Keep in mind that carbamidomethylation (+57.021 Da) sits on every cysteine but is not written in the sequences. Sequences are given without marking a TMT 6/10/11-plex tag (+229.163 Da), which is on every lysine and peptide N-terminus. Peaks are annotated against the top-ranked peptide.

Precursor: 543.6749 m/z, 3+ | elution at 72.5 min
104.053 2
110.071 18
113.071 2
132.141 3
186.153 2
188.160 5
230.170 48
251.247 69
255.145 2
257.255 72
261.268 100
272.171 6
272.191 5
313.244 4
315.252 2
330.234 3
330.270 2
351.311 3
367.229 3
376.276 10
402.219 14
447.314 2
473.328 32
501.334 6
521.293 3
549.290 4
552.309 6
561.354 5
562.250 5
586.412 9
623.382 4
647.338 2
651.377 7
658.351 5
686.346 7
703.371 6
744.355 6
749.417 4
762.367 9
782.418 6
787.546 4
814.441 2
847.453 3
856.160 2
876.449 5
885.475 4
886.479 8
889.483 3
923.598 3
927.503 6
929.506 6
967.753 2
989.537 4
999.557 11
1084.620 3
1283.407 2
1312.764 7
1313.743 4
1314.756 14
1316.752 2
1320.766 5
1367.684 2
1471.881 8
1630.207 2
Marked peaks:
mz,ion
376.276,y1 +K
473.328,y2 +P
586.412,y3 +L
402.219,b2 +GD
549.290,b3 +F
686.346,b4 +H
521.293,a3
658.351,a4
110.071,Imm-H
230.170,intact tag
Best candidate: GDFHKLPK (0.99)
Molecular formula: C68[13C]12H128N15[15N]3O17
Calculated mass: 1628.0018 Da
Mass error: +0.6 ppm
Matched intensity: 24%
Bond coverage: 6 of 7
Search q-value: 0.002
Protein: phosphoenolpyruvate carboxykinase (GTP) (MGAL_10B018446, A0A8B6CG53)
Residues: 39-46

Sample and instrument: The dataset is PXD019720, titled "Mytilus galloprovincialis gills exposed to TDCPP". The sample material stems from Mytilus galloprovincialis. Conditions of this sample: run type: fraction series; material: gills; mixed conditions: control, solvent control (acetone) and TDCPP 10 µg/L at 7 and 28 days; extract: high pH reversed-phase peptide fraction; fraction: fraction 7. The protease used was trypsin. Spectra were acquired on LTQ Orbitrap Elite.